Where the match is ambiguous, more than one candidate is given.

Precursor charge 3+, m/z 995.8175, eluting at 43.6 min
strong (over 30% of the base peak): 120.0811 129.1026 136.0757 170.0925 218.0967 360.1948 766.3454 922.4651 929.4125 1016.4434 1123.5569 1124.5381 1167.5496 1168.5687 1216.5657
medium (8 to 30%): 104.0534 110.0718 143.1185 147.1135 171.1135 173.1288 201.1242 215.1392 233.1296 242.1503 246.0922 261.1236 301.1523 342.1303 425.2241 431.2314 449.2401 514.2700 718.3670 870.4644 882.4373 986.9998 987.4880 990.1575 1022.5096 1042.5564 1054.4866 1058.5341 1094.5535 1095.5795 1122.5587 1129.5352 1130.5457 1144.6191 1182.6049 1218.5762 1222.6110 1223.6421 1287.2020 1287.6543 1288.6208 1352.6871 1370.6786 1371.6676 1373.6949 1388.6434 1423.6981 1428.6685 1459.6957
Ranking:
1. NMPMIMAAHGIPYVATASISYPEDFMK, 90%
PTMs: none; Formula: C134H205N31O38S4; Share of listed intensity explained: 55%; Bond coverage: 12 of 26; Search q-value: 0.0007; Measured neutral mass: 2984.431 Da; Order not shown by the fragments: N1-M2, P3-G10, P12-V14, T16-A17, P22-D24, F25-M26
Assignments:
m/z 147.1135: y1+ +K
m/z 425.2241: y3+ +FM
m/z 766.3454: y6+ +PED
m/z 929.4125: y7+ +Y
m/z 1016.4434: y8+ +S
m/z 1129.5352: y9+ +I
m/z 1216.5657: y10+ +S
m/z 1388.6434: y12+ +TA
m/z 1459.6957: y13+ +A
m/z 1370.6786: y25++
m/z 246.0922: b2+ +NM
m/z 1054.4866: b10+
m/z 1167.5496: b11+ +I
m/z 129.1026: y1-H2O+
m/z 261.1236: y2-NH3+
m/z 218.0967: a2+
m/z 143.1185: int(GI-CO)
m/z 171.1135: int(GI)
m/z 173.1288: int(SI-CO)
m/z 201.1242: int(SI)
m/z 342.1303: int(PED)
m/z 360.1948: int(PYV)
m/z 431.2314: int(GIPY)
m/z 104.0534: imm M
m/z 110.0718: imm H
m/z 120.0811: imm F
m/z 136.0757: imm Y
m/z 1130.5457: y9+ iso1

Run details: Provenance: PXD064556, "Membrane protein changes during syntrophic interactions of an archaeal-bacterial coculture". Species listed for the study: Nitratidesulfovibrio vulgaris str. Hildenborough and Methanococcus maripaludis S2. Digest: trypsin. Fragment spectra were generated by HCD and measured on Orbitrap Exploris 480.